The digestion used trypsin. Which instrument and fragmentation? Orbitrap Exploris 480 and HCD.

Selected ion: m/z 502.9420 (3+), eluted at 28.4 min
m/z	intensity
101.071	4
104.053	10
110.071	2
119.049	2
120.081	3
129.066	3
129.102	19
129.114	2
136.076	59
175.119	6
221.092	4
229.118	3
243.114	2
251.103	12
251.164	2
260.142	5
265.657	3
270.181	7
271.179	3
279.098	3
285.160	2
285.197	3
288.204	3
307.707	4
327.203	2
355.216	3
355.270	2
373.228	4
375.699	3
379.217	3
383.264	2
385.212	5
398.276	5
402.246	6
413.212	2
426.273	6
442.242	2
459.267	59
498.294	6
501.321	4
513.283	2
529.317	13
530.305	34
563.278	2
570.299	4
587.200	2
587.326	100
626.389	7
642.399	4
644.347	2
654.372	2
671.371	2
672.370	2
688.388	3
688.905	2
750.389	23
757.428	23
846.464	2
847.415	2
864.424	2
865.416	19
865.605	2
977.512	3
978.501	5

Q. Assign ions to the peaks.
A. 175.12 -> y1 +R, 288.20 -> y2 +L, 402.25 -> y3 +N, 459.27 -> y4 +G, 530.31 -> y5 +A, 265.66 -> y5²⁺, 587.33 -> y6 +G, 750.39 -> y7 +Y, 375.70 -> y7²⁺, 865.42 -> y8 +D, 978.50 -> y9 +I, 688.39 -> y13²⁺, 260.14 -> b2 +MK, 373.23 -> b3 +L, 529.32 -> b5 +GV, 642.40 -> b6 +I, 757.43 -> b7 +D, 379.22 -> b7²⁺, 977.51 -> b9 +YG, 271.18 -> y2-NH3, 442.24 -> y4-NH3, 513.28 -> y5-NH3, 570.30 -> y6-NH3, 243.11 -> b2-NH3, 355.22 -> b3-H2O, 501.32 -> a5, 101.07 -> GA-CO internal, 129.07 -> GA internal, 221.09 -> YG internal, 229.12 -> ID internal, 251.10 -> DY-CO internal, 270.18 -> LGV internal, 279.10 -> DY internal, 383.26 -> LGVI internal, 398.28 -> KLGV internal, 104.05 -> imm M, 129.11 -> imm R, 136.08 -> imm Y

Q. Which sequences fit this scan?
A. MKLGVIDYGAGNLR, 0.99

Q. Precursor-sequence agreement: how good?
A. We calculate m/z 502.9414, so the error is +1.2 ppm.

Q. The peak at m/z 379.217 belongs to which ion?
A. The peak at m/z 379.217 is assigned to b7²⁺, which represents the first 7 residues (MKLGVID), charge 2+.